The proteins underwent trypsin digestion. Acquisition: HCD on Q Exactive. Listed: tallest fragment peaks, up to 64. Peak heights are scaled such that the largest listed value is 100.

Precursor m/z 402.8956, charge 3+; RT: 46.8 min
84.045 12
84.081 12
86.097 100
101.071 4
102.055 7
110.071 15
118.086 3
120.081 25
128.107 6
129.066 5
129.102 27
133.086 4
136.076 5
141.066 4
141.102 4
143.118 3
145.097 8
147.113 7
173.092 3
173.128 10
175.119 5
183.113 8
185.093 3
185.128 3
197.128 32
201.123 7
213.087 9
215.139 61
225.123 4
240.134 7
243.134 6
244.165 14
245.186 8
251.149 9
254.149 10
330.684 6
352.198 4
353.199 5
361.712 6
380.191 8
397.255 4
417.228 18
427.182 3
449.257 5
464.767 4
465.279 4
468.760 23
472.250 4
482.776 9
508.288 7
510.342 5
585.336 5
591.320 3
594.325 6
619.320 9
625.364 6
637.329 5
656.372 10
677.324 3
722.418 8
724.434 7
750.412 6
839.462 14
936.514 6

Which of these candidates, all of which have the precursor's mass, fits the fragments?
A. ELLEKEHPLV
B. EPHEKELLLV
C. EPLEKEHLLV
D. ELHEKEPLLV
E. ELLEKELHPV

ELLEKELHPV (E). Counting the matched b and y ions gives 7 for A, 1 for B, 1 for C, 5 for D and 9 for E.

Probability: 99%
Fragment annotation: imm. E-18 = 84.045 | imm. K-17 = 84.081 | imm. L/I = 86.097 | a1 = 102.055 | imm. H = 110.071 | y1 = 118.086 | y2-18 = 197.128 | y2 = 215.139 | b2-18 = 225.123 | b2 = 243.134 | y3 = 352.198 | y6-17^2 = 353.199 | y6^2 = 361.712 | ELH internal = 380.191 | y7-18^2 = 417.228 | y4 = 465.279 | y8^2 = 482.776 | KELH internal = 508.288 | y5 = 594.325 | y6 = 722.418